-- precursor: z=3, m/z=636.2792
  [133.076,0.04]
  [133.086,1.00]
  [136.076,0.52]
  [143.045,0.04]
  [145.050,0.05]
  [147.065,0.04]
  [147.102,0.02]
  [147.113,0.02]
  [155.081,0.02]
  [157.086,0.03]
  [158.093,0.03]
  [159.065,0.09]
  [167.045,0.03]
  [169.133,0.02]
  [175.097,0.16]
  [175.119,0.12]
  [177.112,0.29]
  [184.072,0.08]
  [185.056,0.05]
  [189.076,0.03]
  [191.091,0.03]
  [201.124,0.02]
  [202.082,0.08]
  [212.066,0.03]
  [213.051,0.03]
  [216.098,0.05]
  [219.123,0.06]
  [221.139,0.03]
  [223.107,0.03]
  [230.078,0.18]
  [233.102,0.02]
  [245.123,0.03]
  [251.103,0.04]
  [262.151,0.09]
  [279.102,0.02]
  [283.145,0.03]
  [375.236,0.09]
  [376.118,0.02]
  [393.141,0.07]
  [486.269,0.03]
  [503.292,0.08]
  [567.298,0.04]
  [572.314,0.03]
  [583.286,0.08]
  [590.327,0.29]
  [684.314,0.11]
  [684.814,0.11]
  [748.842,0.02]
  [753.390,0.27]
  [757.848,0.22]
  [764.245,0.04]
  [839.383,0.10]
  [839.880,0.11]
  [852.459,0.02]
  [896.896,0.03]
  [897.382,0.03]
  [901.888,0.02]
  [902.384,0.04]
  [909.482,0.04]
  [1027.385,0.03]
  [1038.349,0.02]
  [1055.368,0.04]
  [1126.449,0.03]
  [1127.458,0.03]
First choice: NDYFSDFSGVYSQISR with a sodium ion in place of a proton (+21.982 Da) (unlocalised), 90%
Observed mass: 1905.816 Da
Marked peaks: {"immonium Y": 136.08, "y1-NH3": 158.09, "y1": 175.12, "IS internal": 201.12, "a2": 202.08, "b2-H2O": 212.07, "b2-NH3": 213.05, "SQ internal": 216.10, "YS-CO internal": 223.11, "b2": 230.08, "y2-NH3": 245.12, "YS internal": 251.10, "y2": 262.15, "y3": 375.24, "b3-NH3": 376.12, "b3": 393.14, "y4-NH3": 486.27, "y4": 503.29, "y5-H2O": 572.31, "y5": 590.33, "y12^2+": 684.31, "y12^2+ isotope": 684.81, "y13-H2O^2+": 748.84, "y6": 753.39, "y13^2+": 757.85, "b6": 764.25, "y14^2+": 839.38, "y14^2+ isotope": 839.88, "y7": 852.46, "y15^2+": 896.90, "y8": 909.48, "a9": 1027.39, "b9-NH3": 1038.35, "b9": 1055.37}

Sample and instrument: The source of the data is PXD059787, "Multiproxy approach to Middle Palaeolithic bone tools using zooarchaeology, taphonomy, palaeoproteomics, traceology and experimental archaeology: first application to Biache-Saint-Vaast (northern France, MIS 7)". enzyme=trypsin. Fragmentation technique: HCD.